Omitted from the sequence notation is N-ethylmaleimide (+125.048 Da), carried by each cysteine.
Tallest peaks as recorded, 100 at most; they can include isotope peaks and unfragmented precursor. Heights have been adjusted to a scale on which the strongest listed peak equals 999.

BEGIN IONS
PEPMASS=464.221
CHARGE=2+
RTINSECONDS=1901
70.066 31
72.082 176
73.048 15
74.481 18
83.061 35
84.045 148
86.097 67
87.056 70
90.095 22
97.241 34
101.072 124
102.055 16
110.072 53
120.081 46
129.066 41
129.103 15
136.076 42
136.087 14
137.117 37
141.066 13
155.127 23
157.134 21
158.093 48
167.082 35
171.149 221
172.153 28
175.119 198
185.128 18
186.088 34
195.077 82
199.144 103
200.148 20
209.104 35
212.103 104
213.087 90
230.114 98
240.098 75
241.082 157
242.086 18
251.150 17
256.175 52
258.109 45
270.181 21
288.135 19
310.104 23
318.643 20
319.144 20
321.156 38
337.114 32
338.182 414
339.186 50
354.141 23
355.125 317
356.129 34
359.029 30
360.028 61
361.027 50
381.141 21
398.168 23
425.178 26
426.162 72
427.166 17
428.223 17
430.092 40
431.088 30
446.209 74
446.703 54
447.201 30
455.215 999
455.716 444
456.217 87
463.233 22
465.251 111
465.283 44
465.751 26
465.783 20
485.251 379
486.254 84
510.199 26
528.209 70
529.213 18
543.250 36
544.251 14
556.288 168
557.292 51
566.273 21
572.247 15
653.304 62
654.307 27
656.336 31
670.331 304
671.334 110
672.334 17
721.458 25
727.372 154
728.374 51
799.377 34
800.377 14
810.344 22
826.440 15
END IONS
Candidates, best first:
1. QENAFYR, 0.99
Modifications: none | Elemental formula: C41H58N12O13 | Share of listed intensity explained: 65% | Bonds covered: 6 of 6 | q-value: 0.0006 | Organism: Drosophila melanogaster | Measured neutral mass: 926.427 Da | Order not shown by the fragments: none
Annotated peaks:
ion	m/z
precursor-H2O^2	455.215
precursor-H2O^2 M+1	455.716
y2	338.182
y3	485.251
b3-NH3	355.125
y5	670.331
y1	175.119
y4	556.288
b2-NH3	241.082
imm. E-H2O	84.045
a1	101.072
y5 M+1	671.334
a2	230.114
precursor-H2O^2 M+2	456.217
y3 M+1	486.254
b2-H2O	240.098
b4-NH3	426.162
imm. N	87.056
y5-NH3	653.304
y4 M+1	557.292
y2 M+1	339.186
y1-NH3	158.093
imm. F	120.081
b2	258.109
imm. Y	136.076
y2-NH3	321.156
b3-NH3 M+1	356.129
y6	799.377
int. NA	186.088
y5-NH3 M+1	654.307
b4-H2O	425.178
b3-H2O	354.141
b2-NH3 M+1	242.086
b4-NH3 M+1	427.166
y5 M+2	672.334
imm. E	102.055
b5-H2O	572.247
y6 M+1	800.377

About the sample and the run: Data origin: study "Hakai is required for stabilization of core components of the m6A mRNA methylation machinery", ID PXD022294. Species sampled: Drosophila melanogaster. Conditions of this sample: strain: S2R+; material: cells; silac mix: Hakai knockdown (heavy) vs lacZ control knockdown (light), forward. Protein cleavage by trypsin. Acquired on Q Exactive Plus with HCD.